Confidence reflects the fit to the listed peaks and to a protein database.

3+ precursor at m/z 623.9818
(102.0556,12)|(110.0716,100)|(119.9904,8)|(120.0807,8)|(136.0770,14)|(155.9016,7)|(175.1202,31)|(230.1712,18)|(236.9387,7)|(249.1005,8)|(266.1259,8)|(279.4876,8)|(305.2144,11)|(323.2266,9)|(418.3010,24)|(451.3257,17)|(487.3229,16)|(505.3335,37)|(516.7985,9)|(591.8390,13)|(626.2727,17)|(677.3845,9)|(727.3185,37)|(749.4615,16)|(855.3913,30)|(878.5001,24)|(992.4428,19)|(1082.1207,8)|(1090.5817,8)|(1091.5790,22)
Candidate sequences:
#1 (tmtpro)-ISPFEHQTYC(cam)QR, 0.99
Modified residues: a TMTpro tag on the N-terminus and carbamidomethylation on C10; Cleavages seen: 8 of 11
Peaks accounted for: 175.1202 is y1, 626.2727 is y4, 727.3185 is y5, 855.3913 is y6, 992.4428 is y7, 418.3010 is b1, 505.3335 is b2, 749.4615 is b4, 878.5001 is b5, 487.3229 is b2-18, 266.1259 is int. HQ, 102.0556 is imm E, 110.0716 is imm H, 120.0807 is imm F, 136.0770 is imm Y, 305.2144 is cleaved tag

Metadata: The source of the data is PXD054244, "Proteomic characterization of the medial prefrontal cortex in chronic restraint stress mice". The origin of the sample is Mus musculus. The protein sample was treated with trypsin for digestion. Instrument of acquisition: Orbitrap Fusion Lumos.